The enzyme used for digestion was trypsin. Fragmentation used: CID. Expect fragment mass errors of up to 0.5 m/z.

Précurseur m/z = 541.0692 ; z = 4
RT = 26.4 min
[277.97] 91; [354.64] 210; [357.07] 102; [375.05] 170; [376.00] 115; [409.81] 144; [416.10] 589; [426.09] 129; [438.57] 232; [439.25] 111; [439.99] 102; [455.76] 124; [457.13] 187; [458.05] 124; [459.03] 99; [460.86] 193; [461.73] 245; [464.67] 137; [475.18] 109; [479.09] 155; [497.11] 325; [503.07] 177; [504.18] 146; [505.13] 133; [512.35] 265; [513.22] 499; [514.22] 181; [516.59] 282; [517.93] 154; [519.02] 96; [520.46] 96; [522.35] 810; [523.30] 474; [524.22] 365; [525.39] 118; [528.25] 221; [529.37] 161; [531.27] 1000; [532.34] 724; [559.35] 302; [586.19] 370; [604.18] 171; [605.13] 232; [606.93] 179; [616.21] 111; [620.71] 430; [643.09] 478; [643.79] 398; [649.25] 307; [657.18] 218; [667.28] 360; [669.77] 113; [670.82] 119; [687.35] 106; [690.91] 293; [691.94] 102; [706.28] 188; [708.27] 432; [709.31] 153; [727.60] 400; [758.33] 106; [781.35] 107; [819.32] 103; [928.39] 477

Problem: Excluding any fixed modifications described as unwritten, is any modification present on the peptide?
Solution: No reportable modification.

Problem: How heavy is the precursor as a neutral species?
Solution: 2160.248 Da, i.e. (m/z − 1.00728) × 4.

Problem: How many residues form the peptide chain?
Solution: Residue count: 23.

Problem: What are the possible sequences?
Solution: DVKKPAAAPAPAPAPAPAPAKPK
Confidence: near certain
Other possibilities: none found

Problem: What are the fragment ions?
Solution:
mz,ion
439.99,b9^2
522.35,y5-H2O
559.35,b12^2
606.93,y13^2
643.79,b14^2
690.91,y15^2
708.27,y7
709.31,y7 isotope
727.60,b16^2
781.35,b8

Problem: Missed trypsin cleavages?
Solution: The peptide has 1, after K3.

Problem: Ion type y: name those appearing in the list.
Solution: y7, y13 and y15.

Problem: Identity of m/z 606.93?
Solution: The ion observed at m/z 606.93 is y13^2. It represents the last 13 residues (PAPAPAPAPAKPK), charge 2+.

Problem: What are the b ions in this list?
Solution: b8, b9, b12, b14 and b16.